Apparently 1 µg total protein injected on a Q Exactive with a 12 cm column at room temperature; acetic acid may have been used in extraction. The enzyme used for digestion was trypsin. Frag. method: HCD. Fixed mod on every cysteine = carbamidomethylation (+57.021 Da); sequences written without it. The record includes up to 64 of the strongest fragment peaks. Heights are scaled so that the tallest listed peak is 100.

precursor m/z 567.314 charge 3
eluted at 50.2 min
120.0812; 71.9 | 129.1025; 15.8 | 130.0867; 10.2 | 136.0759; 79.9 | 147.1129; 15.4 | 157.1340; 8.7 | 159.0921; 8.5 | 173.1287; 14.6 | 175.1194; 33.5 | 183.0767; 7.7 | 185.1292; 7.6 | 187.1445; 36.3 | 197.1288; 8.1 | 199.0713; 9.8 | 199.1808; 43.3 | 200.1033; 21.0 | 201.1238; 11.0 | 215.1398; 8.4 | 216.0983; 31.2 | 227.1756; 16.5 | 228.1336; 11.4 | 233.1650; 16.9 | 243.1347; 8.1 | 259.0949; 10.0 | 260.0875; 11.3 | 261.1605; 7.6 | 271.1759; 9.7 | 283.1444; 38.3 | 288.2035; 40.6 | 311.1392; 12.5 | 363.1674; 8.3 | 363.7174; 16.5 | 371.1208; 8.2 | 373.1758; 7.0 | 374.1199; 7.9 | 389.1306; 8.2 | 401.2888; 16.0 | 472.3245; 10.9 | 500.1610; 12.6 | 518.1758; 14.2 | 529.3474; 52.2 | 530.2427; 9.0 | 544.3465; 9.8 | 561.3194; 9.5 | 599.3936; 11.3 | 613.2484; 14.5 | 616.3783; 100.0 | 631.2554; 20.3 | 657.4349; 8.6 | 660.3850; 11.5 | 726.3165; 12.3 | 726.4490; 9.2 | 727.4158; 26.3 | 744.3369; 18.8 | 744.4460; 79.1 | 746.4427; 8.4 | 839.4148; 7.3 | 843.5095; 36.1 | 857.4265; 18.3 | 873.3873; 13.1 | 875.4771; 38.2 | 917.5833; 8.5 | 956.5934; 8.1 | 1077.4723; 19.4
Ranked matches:
- LLSGDEEIVQSGAIIR [confident, 99%]
Molecular formula: C73H126N20O26 | Theoretical neutral mass: 1698.9152 Da | Intensity explained: 46% | Cleavages seen: 9 of 15 | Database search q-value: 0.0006 | Precursor neutral mass: 1698.920 Da | Peptide ends: one end was not made by the enzyme | Residues the ladder does not order: S3-E7, V9-Q10
Marked peaks:
157.1340 → int AI-CO
173.1287 → int LS-CO
175.1194 → y(1)
185.1292 → int AI
199.1808 → a(2)
201.1238 → int LS
215.1398 → int EI-CO
216.0983 → int QS
227.1756 → b(2)
228.1336 → int VQ
243.1347 → int EI
259.0949 → int EE
260.0875 → int SGD
271.1759 → y(2)-NH3
288.2035 → y(2)
363.7174 → y(7)-H2O^2
374.1199 → int DEE
389.1306 → int SGDE
401.2888 → y(3)
472.3245 → y(4)
529.3474 → y(5)
616.3783 → y(6)
727.4158 → y(7)-NH3
744.3369 → b(7)
839.4148 → b(8)-H2O
843.5095 → y(8)
857.4265 → b(8)
956.5934 → y(9)